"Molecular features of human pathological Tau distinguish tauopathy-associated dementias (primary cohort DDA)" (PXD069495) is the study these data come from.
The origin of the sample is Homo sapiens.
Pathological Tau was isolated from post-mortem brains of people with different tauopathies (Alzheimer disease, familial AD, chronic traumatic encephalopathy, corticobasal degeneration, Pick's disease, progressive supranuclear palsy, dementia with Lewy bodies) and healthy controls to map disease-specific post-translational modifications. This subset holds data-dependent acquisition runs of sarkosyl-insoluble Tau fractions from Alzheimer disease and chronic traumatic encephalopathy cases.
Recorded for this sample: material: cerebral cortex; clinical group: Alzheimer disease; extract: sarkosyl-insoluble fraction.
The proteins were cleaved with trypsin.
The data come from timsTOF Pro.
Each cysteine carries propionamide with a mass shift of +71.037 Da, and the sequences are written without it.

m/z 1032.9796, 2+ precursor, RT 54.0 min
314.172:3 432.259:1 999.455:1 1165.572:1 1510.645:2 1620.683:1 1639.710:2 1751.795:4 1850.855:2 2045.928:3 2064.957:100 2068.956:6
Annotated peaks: 432.259 = y3 +EKR, 1165.572 = y9, 1510.645 = y12 +DDD, 1751.795 = y14 +IQ, 1850.855 = y15 +V, 314.172 = b3 +DVV, 999.455 = b9, 1620.683 = y13-H2O, 2064.957 = precursor
Call: DVVIQDDDVECTMVEKR (highly likely)
Mods: only the fixed ones
Chemical formula: C84H141N23O33S2
Precursor error: -2.8 ppm
Share of listed intensity explained: 92%
Measured neutral mass: 2063.945 Da
Order not shown by the fragments: D1-V2, I4-Q5, E10-V14, E15-R17